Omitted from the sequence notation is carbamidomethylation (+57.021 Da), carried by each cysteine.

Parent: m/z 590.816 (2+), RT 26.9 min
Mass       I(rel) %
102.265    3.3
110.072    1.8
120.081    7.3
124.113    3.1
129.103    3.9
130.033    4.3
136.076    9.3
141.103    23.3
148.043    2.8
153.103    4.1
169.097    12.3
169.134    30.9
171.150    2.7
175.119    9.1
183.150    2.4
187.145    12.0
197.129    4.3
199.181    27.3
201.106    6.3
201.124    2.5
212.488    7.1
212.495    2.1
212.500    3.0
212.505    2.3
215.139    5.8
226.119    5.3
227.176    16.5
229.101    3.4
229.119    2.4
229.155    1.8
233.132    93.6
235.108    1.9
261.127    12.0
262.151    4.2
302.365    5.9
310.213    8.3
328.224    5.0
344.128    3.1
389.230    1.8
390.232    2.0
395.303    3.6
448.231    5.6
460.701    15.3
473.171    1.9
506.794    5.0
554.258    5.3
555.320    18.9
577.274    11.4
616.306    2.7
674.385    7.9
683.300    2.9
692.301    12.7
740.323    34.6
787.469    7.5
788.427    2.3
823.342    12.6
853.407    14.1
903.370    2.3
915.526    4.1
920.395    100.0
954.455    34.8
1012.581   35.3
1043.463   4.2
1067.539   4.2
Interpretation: ILTIGEYESR
Confidence: high
Not ruled out: none
Modified residues: none; Formula: C52H85N13O18; Calculated monoisotopic mass: 1179.6136 Da; Intensity explained: 25%; Cleavages seen: 8 of 9; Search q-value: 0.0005; Neutral mass: 1179.617 Da; Stretches of unproven order: Y7-E8
Assignments: 136.076 is imm. Y; 175.119 is y1; 199.181 is a2; 227.176 is b2; 262.151 is y2; 310.213 is b3-H2O; 328.224 is b3; 554.258 is y4; 683.300 is y5; 740.323 is y6; 853.407 is y7; 954.455 is y8; 1067.539 is y9

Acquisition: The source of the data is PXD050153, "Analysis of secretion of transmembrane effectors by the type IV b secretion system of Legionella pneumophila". Sample from Legionella pneumophila. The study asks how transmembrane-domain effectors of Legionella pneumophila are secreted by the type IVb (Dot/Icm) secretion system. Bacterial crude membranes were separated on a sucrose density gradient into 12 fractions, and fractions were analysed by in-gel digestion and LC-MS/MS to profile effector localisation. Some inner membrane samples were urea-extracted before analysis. Protease: trypsin. The instrument in this experiment was Q Exactive; ions were fragmented by HCD.